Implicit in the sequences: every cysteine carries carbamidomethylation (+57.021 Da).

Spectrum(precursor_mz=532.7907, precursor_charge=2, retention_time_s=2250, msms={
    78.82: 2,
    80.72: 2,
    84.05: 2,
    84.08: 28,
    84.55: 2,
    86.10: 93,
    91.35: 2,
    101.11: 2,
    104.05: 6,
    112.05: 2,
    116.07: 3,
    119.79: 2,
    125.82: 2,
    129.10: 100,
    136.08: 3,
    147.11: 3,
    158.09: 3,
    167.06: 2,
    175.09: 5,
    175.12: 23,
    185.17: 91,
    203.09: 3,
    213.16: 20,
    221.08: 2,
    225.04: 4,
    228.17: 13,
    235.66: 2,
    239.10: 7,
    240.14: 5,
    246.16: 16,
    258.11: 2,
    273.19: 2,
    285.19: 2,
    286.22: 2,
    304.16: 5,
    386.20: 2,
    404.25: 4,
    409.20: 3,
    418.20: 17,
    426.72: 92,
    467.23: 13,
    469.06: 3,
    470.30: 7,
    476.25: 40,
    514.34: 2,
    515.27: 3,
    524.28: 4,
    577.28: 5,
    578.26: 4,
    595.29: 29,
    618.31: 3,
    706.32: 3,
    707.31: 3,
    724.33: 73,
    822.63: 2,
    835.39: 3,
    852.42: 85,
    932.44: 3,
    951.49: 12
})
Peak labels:
  175.12 y1
  304.16 y2
  467.23 y3
  595.29 y4
  724.33 y5
  852.42 y6
  426.72 y6^2+
  951.49 y7
  476.25 y7^2+
  213.16 b2
  470.30 b4
  158.09 y1-NH3
  577.28 y4-H2O
  578.26 y4-NH3
  706.32 y5-H2O
  835.39 y6-NH3
  418.20 y6-NH3^2+
  185.17 a2
  524.28 precursor-NH3^2+
  228.17 internal VK
  258.11 internal EQ
  386.20 internal KEQ
  84.05 imm. E-H2O
  84.08 imm. K-NH3
  86.10 imm. L/I
  101.11 imm. K
  136.08 imm. Y
Best hit: IVKEQYER
Estimated confidence: 0.99
Other contenders: none close
Modifications: none | Molecular formula: C47H77N13O15 | Monoisotopic mass: 1063.5662 Da | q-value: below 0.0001 | Observed mass: 1063.567 Da | Order not fixed by the main ion series: none

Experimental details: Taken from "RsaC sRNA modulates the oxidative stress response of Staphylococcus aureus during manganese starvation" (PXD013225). Sampled organism(s): Staphylococcus aureus. Conditions of this sample: material: cytoplasmic proteins; method: label-free nanoLC-MS/MS. The digestion used trypsin.